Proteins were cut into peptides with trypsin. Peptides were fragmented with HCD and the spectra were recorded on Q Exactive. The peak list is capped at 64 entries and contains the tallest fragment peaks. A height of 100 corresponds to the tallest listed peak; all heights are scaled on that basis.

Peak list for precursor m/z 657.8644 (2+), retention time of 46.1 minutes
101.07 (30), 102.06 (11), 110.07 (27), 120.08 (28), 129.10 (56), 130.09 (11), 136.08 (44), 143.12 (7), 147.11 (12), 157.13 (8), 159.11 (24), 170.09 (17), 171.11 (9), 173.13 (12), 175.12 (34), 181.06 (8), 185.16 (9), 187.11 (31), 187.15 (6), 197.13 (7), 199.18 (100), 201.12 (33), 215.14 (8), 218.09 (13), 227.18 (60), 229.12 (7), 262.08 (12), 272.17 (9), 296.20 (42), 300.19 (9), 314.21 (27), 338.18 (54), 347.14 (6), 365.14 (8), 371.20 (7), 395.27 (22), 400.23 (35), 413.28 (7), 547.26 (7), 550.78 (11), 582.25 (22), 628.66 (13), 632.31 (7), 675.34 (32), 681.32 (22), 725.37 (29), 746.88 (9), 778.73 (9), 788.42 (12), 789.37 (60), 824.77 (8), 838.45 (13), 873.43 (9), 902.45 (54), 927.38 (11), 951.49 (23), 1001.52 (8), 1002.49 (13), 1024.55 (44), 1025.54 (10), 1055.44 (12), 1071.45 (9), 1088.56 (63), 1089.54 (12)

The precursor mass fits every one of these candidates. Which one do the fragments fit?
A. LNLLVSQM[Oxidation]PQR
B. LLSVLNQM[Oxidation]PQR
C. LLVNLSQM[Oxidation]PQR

Option B.

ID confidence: very strong
Annotation:
* 101.07 = imm(Q)
* 159.11 = SV-CO internal
* 173.13 = LS-CO internal
* 175.12 = y1
* 187.11 = SV internal
* 199.18 = a2
* 201.12 = LS internal
* 227.18 = b2
* 296.20 = b3-H2O
* 300.19 = LSV internal
* 314.21 = b3
* 395.27 = b4-H2O
* 400.23 = y3
* 413.28 = b4
* 547.26 = y4
* 725.37 = y6-CH4SO
* 789.37 = y6
* 838.45 = y7-CH4SO
* 902.45 = y7
* 1001.52 = y8
* 1024.55 = y9-CH4SO
* 1088.56 = y9